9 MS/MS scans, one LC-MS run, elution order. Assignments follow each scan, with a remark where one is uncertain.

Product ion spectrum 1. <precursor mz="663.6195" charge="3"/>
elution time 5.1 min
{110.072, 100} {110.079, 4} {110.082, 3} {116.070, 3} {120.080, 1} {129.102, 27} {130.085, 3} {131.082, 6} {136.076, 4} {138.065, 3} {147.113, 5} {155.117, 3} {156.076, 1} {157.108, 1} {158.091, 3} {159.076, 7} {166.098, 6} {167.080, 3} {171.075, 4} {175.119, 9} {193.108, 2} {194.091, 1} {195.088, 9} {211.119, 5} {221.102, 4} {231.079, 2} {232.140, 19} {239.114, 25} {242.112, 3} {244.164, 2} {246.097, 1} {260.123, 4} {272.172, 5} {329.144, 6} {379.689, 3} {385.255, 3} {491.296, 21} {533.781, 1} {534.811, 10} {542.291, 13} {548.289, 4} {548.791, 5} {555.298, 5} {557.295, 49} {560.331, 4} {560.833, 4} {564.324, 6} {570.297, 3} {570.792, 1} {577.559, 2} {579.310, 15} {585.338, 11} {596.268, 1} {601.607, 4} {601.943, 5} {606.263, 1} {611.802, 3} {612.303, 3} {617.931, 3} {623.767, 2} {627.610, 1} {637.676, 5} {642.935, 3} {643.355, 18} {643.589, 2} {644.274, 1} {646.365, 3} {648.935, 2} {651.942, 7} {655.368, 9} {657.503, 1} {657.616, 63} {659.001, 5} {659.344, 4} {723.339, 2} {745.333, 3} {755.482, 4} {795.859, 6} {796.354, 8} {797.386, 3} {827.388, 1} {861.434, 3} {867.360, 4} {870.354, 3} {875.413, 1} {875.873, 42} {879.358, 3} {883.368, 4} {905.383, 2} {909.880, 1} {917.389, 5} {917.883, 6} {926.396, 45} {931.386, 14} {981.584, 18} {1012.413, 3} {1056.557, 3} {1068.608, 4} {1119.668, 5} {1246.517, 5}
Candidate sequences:
1. HTC[Carbamidomethyl]TSRPHEC[Carbamidomethyl]SFQEGR (confidence 99%)
Molecular formula: C79H121N29O28S2
Mass error: -0.5 ppm
Peaks accounted for:
* 175.119 = y1
* 232.140 = y2
* 723.339 = y6
* 883.368 = y7
* 1012.413 = y8
* 1246.517 = y10
* 623.767 = y10^2
* 745.333 = y12^2
* 795.859 = y13^2
* 875.873 = y14^2
* 926.396 = y15^2
* 617.931 = y15^3
* 239.114 = b2
* 879.358 = b14^2
* 157.108 = y1-H2O
* 158.091 = y1-NH3
* 867.360 = y14-NH3^2
* 917.389 = y15-H2O^2
* 917.883 = y15-NH3^2
* 221.102 = b2-H2O
* 870.354 = b14-H2O^2
* 211.119 = a2
* 657.616 = precursor-H2O^3
* 110.072 = imm. H
* 120.080 = imm. F
* 796.354 = y13^2 13C

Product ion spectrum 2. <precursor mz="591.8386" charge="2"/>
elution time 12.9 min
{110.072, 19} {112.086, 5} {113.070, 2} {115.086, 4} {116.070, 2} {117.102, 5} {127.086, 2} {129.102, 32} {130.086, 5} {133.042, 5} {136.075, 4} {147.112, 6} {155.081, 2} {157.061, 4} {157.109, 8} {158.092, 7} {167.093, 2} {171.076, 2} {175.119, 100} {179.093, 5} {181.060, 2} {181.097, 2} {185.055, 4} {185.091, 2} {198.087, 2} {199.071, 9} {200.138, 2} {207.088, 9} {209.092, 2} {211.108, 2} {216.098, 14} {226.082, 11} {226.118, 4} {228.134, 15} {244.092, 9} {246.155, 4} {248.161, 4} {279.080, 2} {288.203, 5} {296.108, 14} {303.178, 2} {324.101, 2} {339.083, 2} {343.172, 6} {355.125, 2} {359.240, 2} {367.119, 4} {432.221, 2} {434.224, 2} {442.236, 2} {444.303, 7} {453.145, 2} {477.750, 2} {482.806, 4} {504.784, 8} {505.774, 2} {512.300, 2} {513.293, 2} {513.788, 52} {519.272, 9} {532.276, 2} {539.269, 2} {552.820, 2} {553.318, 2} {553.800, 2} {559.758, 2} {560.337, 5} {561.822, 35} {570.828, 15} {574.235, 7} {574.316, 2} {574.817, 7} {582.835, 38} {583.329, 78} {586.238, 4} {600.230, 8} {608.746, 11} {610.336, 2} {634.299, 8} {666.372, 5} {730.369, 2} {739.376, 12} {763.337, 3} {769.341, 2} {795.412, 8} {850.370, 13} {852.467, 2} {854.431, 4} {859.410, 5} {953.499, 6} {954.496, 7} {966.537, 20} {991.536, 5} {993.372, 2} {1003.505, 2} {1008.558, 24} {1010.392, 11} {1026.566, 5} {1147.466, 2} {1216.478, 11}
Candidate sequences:
1. RGEVPAELRR (confidence 99%)
Molecular formula: C49H87N19O15
Mass error: -0.2 ppm
Peaks accounted for:
* 175.119 = y1
* 444.303 = y3
* 1026.566 = y9
* 513.788 = y9^2
* 343.172 = b3
* 442.236 = b4
* 610.336 = b6
* 739.376 = b7
* 852.467 = b8
* 1008.558 = b9
* 504.784 = b9^2
* 157.109 = y1-H2O
* 158.092 = y1-NH3
* 991.536 = b9-NH3
* 582.835 = precursor-H2O^2
* 583.329 = precursor-NH3^2
* 112.086 = imm. R-NH3

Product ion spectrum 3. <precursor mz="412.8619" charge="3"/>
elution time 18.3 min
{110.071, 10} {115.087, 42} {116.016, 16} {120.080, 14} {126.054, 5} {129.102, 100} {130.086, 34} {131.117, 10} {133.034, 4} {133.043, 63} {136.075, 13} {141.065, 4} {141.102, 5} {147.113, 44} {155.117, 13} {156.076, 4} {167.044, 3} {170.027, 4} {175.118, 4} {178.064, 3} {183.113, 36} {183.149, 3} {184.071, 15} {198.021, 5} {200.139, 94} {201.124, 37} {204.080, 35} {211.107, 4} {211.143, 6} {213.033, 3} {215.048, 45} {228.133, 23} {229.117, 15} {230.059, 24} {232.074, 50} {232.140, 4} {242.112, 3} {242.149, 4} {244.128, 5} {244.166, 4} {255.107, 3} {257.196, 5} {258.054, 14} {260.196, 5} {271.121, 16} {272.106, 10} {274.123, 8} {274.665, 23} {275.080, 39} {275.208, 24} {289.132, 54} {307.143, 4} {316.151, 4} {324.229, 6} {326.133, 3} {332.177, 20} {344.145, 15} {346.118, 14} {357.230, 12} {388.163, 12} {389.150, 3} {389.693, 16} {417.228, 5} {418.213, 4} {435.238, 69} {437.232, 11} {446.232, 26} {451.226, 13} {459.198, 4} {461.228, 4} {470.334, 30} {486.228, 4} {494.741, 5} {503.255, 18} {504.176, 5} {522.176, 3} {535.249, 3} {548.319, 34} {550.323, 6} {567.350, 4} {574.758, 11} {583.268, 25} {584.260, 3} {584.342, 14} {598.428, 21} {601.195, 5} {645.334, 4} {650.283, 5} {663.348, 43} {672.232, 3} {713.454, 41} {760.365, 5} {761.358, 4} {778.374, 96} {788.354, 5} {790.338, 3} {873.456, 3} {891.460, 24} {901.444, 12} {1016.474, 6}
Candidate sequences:
1. AC[Carbamidomethyl]NLDDIC[Carbamidomethyl]KK (confidence 99%)
Molecular formula: C49H85N15O18S2
Mass error: +0.0 ppm
Peaks accounted for:
* 147.113 = y1
* 275.208 = y2
* 435.238 = y3
* 548.319 = y4
* 274.665 = y4^2
* 663.348 = y5
* 332.177 = y5^2
* 778.374 = y6
* 389.693 = y6^2
* 891.460 = y7
* 446.232 = y7^2
* 503.255 = y8^2
* 583.268 = y9^2
* 232.074 = b2
* 346.118 = b3
* 459.198 = b4
* 129.102 = y1-H2O
* 130.086 = y1-NH3
* 257.196 = y2-H2O
* 417.228 = y3-H2O
* 418.213 = y3-NH3
* 645.334 = y5-H2O
* 760.365 = y6-H2O
* 873.456 = y7-H2O
* 437.232 = y7-H2O^2
* 494.741 = y8-NH3^2
* 574.758 = y9-NH3^2
* 672.232 = b6-NH3
* 204.080 = a2
* 344.145 = int(LDD)
* 388.163 = int(C[Carbamidomethyl]NL)
* 389.150 = int(DIC[Carbamidomethyl])
* 504.176 = int(DDIC[Carbamidomethyl])
* 133.043 = imm. C(cam)

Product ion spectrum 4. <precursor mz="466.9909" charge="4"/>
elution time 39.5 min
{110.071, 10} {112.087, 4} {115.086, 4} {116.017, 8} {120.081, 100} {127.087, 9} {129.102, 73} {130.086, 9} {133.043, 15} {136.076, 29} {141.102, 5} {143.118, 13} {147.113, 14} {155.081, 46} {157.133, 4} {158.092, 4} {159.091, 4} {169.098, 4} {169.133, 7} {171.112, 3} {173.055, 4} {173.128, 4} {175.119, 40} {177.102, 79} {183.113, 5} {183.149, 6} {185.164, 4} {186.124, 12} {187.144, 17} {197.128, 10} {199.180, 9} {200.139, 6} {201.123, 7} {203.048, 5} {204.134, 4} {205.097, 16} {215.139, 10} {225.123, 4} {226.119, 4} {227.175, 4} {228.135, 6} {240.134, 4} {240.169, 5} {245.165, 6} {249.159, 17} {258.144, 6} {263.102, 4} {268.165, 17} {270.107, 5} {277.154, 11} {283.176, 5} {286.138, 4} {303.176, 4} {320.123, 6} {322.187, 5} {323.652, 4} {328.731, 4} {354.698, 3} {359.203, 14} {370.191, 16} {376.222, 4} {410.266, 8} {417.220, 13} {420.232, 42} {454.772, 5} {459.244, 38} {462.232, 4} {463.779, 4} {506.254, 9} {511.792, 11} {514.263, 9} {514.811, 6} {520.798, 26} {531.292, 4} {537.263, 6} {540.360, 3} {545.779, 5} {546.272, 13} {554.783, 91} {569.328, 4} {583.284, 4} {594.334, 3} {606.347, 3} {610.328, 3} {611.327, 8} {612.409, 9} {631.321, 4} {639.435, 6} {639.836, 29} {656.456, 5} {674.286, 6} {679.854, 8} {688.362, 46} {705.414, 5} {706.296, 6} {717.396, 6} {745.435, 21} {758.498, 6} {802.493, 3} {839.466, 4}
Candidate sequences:
1. GFDGLPGLPGDKGHRGER (confidence 99%)
Molecular formula: C80H125N27O25
Mass error: +0.3 ppm
Peaks accounted for:
* 175.119 = y1
* 839.466 = y7
* 420.232 = y7^2
* 506.254 = y9^2
* 554.783 = y10^2
* 370.191 = y10^3
* 611.327 = y11^2
* 639.836 = y12^2
* 688.362 = y13^2
* 459.244 = y13^3
* 205.097 = b2
* 320.123 = b3
* 158.092 = y1-NH3
* 545.779 = y10-H2O^2
* 546.272 = y10-NH3^2
* 631.321 = y12-NH3^2
* 679.854 = y13-NH3^2
* 177.102 = a2
* 127.087 = int(PG-CO)
* 143.118 = int(GL-CO)
* 155.081 = int(PG)
* 171.112 = int(GL)
* 173.055 = int(DG)
* 186.124 = int(KG)
* 263.102 = int(FD)
* 268.165 = int(GLP)
* 270.107 = int(PGD)
* 286.138 = int(DGL)
* 537.263 = int(PGLPGD)
* 110.071 = imm. H
* 112.087 = imm. R-NH3
* 120.081 = imm. F

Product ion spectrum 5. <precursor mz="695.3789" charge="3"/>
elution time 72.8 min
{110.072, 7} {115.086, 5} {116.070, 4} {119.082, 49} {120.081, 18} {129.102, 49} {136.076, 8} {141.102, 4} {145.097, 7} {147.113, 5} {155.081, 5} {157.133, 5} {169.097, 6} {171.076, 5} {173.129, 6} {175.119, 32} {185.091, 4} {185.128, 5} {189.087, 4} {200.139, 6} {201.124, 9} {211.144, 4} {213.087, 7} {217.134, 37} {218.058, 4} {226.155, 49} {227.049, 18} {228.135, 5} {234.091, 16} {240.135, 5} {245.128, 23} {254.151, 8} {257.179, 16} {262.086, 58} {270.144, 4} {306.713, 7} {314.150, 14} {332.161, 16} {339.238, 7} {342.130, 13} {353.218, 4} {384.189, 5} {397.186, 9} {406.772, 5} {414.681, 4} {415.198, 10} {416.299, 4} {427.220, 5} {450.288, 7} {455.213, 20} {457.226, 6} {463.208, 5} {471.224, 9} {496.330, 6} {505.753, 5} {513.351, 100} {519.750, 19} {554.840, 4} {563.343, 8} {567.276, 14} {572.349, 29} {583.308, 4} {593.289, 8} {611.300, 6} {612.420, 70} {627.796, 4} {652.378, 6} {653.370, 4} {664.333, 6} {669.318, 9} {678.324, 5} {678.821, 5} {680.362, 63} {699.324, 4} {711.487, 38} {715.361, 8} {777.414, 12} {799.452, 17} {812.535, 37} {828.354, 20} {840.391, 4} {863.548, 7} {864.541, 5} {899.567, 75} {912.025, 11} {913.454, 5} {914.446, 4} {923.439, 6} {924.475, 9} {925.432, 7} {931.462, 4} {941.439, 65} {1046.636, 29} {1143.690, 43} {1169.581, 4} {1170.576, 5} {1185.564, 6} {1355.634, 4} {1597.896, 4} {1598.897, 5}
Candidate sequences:
1. VTGVTNYVM[Oxidation]QYVTVPLRK (confidence 80%)
2. VTGVTNYVM[Oxidation]QYTVVPLRK (confidence 10%)
The order of two neighbouring residues is in doubt.
Peaks accounted for, assuming the first:
* 147.113 = y1
* 416.299 = y3
* 513.351 = y4
* 257.179 = y4^2
* 612.420 = y5
* 306.713 = y5^2
* 812.535 = y7
* 406.772 = y7^2
* 201.124 = b2
* 129.102 = y1-H2O
* 200.139 = y3-NH3^2
* 496.330 = y4-NH3
* 240.135 = b3-H2O
* 173.129 = a2
* 136.076 = imm. Y

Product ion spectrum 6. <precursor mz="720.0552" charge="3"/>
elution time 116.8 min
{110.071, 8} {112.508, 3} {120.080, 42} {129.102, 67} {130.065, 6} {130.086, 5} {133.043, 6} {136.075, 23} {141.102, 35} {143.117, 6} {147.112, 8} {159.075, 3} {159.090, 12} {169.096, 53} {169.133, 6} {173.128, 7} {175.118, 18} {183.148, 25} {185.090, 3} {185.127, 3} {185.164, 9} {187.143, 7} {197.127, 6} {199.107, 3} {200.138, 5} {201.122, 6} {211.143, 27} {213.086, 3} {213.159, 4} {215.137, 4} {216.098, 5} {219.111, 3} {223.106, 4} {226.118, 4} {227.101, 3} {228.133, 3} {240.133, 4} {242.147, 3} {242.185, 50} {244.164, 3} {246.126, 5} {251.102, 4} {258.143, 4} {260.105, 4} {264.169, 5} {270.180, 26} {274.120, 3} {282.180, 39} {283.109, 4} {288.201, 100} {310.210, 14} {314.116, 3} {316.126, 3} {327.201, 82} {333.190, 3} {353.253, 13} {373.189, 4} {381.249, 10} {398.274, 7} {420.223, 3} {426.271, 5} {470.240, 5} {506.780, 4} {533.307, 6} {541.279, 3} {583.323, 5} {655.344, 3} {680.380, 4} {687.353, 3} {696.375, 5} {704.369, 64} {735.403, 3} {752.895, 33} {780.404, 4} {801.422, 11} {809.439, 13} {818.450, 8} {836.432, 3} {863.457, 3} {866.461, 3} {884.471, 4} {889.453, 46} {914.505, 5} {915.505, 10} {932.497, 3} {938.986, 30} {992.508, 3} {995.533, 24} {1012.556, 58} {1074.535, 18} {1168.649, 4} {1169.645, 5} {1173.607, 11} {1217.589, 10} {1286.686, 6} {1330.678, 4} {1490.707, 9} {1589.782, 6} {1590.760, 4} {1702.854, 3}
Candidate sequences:
1. APLVC[Carbamidomethyl]LPVFVSRDPGFDLR (confidence 90%)
Molecular formula: C99H156N26O26S
Mass error: +1.5 ppm
Peaks accounted for:
* 175.118 = y1
* 288.201 = y2
* 704.369 = y6
* 752.895 = y13^2
* 809.439 = y14^2
* 889.453 = y15^2
* 938.986 = y16^2
* 995.533 = y17^2
* 696.375 = y18^3
* 169.096 = b2
* 282.180 = b3
* 381.249 = b4
* 541.279 = b5
* 992.508 = b18^2
* 264.169 = b3-H2O
* 141.102 = a2
* 353.253 = a4
* 169.133 = int(PV-CO)
* 183.148 = int(PL-CO)
* 185.090 = int(DP-CO)
* 185.164 = int(LV-CO)
* 197.127 = int(PV)
* 211.143 = int(PL)
* 213.086 = int(DP)
* 213.159 = int(LV)
* 246.126 = int(C[Carbamidomethyl]L-CO)
* 260.105 = int(VC[Carbamidomethyl])
* 274.120 = int(C[Carbamidomethyl]L)
* 310.210 = int(PLV)
* 373.189 = int(LVC[Carbamidomethyl])
* 470.240 = int(PLVC[Carbamidomethyl])
* 583.323 = int(PLVC[Carbamidomethyl]L)
* 680.380 = int(PLVC[Carbamidomethyl]LP)
* 120.080 = imm. F
* 133.043 = imm. C(cam)

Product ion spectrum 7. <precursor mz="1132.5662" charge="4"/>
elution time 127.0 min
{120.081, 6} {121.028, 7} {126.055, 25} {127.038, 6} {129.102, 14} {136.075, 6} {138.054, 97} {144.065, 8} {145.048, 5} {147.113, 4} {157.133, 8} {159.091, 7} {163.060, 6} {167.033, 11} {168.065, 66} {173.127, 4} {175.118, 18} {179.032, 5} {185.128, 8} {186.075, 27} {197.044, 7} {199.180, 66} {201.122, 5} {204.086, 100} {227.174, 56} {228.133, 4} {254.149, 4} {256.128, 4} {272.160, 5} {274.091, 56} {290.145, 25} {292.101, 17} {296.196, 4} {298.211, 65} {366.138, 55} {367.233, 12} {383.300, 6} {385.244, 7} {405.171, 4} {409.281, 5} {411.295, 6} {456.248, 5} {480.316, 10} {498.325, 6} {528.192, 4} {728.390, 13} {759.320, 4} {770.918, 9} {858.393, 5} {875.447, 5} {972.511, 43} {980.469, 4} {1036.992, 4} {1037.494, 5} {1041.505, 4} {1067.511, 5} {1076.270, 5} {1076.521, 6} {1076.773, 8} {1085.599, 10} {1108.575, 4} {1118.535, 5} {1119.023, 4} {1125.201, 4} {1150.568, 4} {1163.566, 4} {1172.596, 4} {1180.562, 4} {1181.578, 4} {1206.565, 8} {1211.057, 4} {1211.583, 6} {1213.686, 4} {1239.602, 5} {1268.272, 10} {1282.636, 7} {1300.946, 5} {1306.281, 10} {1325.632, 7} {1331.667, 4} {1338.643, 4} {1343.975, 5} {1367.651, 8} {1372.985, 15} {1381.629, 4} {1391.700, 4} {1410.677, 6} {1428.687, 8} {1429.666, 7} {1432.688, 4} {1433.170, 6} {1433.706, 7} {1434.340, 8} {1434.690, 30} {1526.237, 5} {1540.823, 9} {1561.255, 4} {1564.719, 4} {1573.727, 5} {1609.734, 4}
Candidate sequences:
1. LIALSIDSVEDHLAWSKDINAYNC[Carbamidomethyl]EEPTEKLPFPIIDDR (confidence 99%)
Molecular formula: C202H312N50O66S
Mass error: +0.9 ppm
Peaks accounted for:
* 175.118 = y1
* 290.145 = y2
* 405.171 = y3
* 728.390 = y6
* 875.447 = y7
* 972.511 = y8
* 1085.599 = y9
* 1213.686 = y10
* 1540.823 = y13
* 770.918 = y13^2
* 1036.992 = y17^2
* 1118.535 = y18^2
* 1211.057 = y20^2
* 1432.688 = y24^2
* 1561.255 = y26^2
* 1306.281 = y33^3
* 1343.975 = y34^3
* 1372.985 = y35^3
* 1410.677 = y36^3
* 1434.340 = y37^3
* 227.174 = b2
* 298.211 = b3
* 411.295 = b4
* 498.325 = b5
* 1429.666 = b25^2
* 480.316 = b5-H2O
* 199.180 = a2
* 383.300 = a4
* 254.149 = int(ALS-H2O)
* 272.160 = int(ALS)
* 385.244 = int(IALS)
* 120.081 = imm. F
* 136.075 = imm. Y
* 159.091 = imm. W
* 1037.494 = y17^2 13C

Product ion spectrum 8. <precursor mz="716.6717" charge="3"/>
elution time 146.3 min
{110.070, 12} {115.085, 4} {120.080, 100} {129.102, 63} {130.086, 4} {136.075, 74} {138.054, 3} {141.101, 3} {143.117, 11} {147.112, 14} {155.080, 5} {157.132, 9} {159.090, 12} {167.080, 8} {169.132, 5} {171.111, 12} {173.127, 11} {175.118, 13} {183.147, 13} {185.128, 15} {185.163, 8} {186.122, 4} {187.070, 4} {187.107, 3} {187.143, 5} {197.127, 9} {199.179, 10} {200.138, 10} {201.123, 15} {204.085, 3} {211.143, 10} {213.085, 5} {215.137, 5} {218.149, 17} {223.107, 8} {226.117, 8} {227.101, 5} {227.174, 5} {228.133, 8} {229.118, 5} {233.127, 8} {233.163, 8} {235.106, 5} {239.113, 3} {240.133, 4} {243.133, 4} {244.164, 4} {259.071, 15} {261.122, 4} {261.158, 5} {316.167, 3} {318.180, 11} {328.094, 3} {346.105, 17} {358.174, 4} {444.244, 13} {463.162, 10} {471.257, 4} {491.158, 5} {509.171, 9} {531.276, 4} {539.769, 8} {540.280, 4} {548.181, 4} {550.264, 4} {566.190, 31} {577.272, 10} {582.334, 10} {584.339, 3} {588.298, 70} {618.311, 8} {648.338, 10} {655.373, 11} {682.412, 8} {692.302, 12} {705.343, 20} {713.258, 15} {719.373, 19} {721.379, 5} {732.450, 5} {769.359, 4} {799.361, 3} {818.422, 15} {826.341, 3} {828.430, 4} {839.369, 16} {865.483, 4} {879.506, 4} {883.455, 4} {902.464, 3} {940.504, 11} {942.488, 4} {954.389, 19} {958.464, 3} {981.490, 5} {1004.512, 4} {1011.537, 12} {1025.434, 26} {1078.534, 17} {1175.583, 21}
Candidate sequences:
1. [Gln->pyro-Glu]-QM[Oxidation]SYGFLFPPYLSSSPEAK (confidence 99%)
Molecular formula: C101H142N20O30S
Mass error: +0.5 ppm
Peaks accounted for:
* 147.112 = y1
* 218.149 = y2
* 444.244 = y4
* 531.276 = y5
* 618.311 = y6
* 705.343 = y7
* 818.422 = y8
* 981.490 = y9
* 1078.534 = y10
* 539.769 = y10^2
* 1175.583 = y11
* 588.298 = y11^2
* 259.071 = b2
* 346.105 = b3
* 509.171 = b4
* 566.190 = b5
* 713.258 = b6
* 826.341 = b7
* 129.102 = y1-H2O
* 130.086 = y1-NH3
* 200.138 = y2-H2O
* 201.123 = y2-NH3
* 328.094 = b3-H2O
* 491.158 = b4-H2O
* 548.181 = b5-H2O
* 227.101 = int(PE)
* 233.127 = int(PY-CO)
* 233.163 = int(FL-CO)
* 261.122 = int(PY)
* 261.158 = int(FL)
* 318.180 = int(GFL)
* 358.174 = int(PPY)
* 471.257 = int(PPYL)
* 120.080 = imm. F
* 136.075 = imm. Y

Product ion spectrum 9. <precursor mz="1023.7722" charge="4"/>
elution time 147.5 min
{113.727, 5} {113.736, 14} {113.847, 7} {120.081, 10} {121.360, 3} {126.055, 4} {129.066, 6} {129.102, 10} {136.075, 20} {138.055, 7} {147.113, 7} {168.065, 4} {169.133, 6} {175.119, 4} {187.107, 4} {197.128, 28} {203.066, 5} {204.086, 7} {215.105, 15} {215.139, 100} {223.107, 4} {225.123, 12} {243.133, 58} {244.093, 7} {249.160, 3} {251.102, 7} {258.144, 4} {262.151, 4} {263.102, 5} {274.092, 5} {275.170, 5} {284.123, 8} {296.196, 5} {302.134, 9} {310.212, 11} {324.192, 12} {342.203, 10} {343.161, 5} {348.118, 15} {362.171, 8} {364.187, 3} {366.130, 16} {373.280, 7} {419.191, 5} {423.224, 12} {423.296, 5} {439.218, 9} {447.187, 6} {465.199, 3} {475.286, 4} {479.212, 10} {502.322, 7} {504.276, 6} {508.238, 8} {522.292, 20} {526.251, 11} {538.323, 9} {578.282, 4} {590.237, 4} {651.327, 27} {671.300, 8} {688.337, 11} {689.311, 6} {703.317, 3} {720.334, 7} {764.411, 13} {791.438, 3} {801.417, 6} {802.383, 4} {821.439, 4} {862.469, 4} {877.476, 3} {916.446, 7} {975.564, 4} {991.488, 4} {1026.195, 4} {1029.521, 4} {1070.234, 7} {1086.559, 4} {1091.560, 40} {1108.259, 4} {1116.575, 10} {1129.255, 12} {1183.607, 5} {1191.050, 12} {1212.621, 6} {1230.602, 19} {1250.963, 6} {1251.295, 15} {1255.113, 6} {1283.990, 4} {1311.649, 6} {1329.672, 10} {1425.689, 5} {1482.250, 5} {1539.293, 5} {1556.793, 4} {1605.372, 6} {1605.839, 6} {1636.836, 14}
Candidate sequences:
1. EIVDSYLPVILDIIKGEM[Oxidation]SRPGEVC[Carbamidomethyl]SALNLC[Carbamidomethyl]ESLQK (confidence 90%)
Molecular formula: C177H295N45O59S3
Mass error: -0.8 ppm
Peaks accounted for:
* 147.113 = y1
* 275.170 = y2
* 475.286 = y4
* 991.488 = y8
* 1191.050 = y21^2
* 1311.649 = y23^2
* 1425.689 = y25^2
* 1482.250 = y26^2
* 1026.195 = y27^3
* 1636.836 = y29^2
* 1091.560 = y29^3
* 1129.255 = y30^3
* 1183.607 = y31^3
* 1212.621 = y32^3
* 1250.963 = y33^3
* 1283.990 = y34^3
* 243.133 = b2
* 342.203 = b3
* 129.102 = y1-H2O
* 258.144 = y2-NH3
* 1086.559 = y9-H2O
* 703.317 = y12-NH3^2
* 225.123 = b2-H2O
* 324.192 = b3-H2O
* 526.251 = b5-H2O
* 689.311 = b6-H2O
* 215.139 = a2
* 169.133 = int(PV-CO)
* 197.128 = int(PV)
* 203.066 = int(DS)
* 223.107 = int(SY-CO)
* 251.102 = int(SY)
* 284.123 = int(PGE)
* 302.134 = int(VDS)
* 310.212 = int(LPV)
* 348.118 = int(DSY-H2O)
* 364.187 = int(SYL)
* 366.130 = int(DSY)
* 423.296 = int(LPVI)
* 465.199 = int(VDSY)
* 479.212 = int(DSYL)
* 538.323 = int(PVILD)
* 136.075 = imm. Y
* 1251.295 = y33^3 13C

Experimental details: Sample origin: Homo sapiens. The study asks which proteins glioblastoma cells secrete under hypoxia in a PERK-dependent way. Conditioned serum-free media from LN308 cells were collected after 72 h under hypoxia or normoxia, with or without the PERK inhibitor GSK2606414, and analysed by label-free shotgun proteomics. Sample details: strain: LN308 glioblastoma cell line; material: conditioned medium (secretome); medium: serum-free DMEM; extract: ethanol-precipitated proteins, tryptic digest. The peptides come from proteins digested with trypsin. The fragmentation method was HCD, and the measurements were made on Q Exactive.